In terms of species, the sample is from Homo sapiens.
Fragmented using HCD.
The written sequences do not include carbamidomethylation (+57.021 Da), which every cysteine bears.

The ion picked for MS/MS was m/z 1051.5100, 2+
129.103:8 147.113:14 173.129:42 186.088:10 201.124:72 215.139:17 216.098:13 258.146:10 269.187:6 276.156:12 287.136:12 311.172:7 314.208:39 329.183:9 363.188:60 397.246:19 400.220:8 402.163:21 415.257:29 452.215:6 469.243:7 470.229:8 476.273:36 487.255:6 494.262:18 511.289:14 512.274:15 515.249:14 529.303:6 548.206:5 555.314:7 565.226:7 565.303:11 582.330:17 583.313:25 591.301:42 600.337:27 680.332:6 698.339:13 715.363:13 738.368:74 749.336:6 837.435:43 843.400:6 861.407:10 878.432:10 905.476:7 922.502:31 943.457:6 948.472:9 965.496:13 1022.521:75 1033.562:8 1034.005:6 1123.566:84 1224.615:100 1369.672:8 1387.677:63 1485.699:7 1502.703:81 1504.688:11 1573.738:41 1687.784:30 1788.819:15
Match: SLLTNADYTTGQVFDLSEK - 90%
Mods: none; Formula: C92H144N22O34; Precursor mass error: -7.6 ppm; Organism: Homo sapiens; Neutral mass: 2101.005 Da
Labelled peaks: 1224.615 (y11+); 1123.566 (y10+); 1502.703 (y13+); 1022.521 (y9+); 738.368 (y6+); 201.124 (b2+); 1387.677 (y12+); 363.188 (y3+); 837.435 (y7+); 591.301 (y5+); 173.129 (a2+); 1573.738 (y14+); 314.208 (b3+); 476.273 (y4+); 1687.784 (y15+); 415.257 (b4+); 600.337 (b6+); 583.313 (b6-NH3+); 402.163 (TNAD internal); 397.246 (b4-H2O+); 582.330 (b6-H2O+); 215.139 (LT internal); 512.274 (b5-NH3+); 1788.819 (y16+); 147.113 (y1+); 511.289 (b5-H2O+); 216.098 (TN internal); 965.496 (y8+); 715.363 (b7+); 698.339 (b7-NH3+); 276.156 (y2+); 287.136 (TNA internal); 258.146 (y2-H2O+); 186.088 (NA internal); 861.407 (b8-NH3+); 878.432 (b8+); 329.183 (LTN internal); 948.472 (y8-NH3+); 1369.672 (y12-H2O+); 400.220 (LTNA internal); 129.103 (y1-H2O+); 311.172 (LTN-H2O internal); 529.303 (b5+)